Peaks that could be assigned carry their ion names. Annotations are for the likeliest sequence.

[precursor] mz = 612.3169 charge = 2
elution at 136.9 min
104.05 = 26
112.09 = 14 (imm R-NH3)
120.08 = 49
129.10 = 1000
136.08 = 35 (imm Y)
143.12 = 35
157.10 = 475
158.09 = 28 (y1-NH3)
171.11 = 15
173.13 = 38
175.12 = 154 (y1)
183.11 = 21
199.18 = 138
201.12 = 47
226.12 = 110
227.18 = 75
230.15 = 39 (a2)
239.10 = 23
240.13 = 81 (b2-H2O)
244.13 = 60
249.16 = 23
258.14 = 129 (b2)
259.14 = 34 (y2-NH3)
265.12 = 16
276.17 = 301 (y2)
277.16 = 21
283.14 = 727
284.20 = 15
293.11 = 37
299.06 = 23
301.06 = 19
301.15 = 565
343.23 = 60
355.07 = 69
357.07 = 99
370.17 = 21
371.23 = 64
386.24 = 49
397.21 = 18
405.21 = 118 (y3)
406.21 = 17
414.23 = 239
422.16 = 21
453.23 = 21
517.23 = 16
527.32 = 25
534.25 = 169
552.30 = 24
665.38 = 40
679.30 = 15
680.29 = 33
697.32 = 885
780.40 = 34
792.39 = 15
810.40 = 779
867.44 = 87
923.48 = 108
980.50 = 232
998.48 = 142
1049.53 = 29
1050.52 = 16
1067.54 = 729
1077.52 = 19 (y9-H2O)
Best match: KEYIDGLETR
Estimated confidence: 0.90
Competing matches: none
PTMs: none
Calculated mass: 1222.6194 Da
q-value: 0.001
Protein's organism: Homo sapiens
Precursor neutral mass: 1222.619 Da
Residues whose order the peaks leave open: K1-E2, Y3-L7
Probably co-isolated: LLMSDIVFMR (2+, m/z 612.83): b2 227.18, y3 453.23, y4 552.30, y5 665.38, y6 780.40, y7 867.44, y8 998.48

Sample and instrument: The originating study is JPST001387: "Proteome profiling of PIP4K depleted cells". Species: Homo sapiens. Conditions of this sample: strain: U2OS; material: cells. Peptides were generated by digestion with trypsin. Tandem mass spectra were obtained on Q Exactive.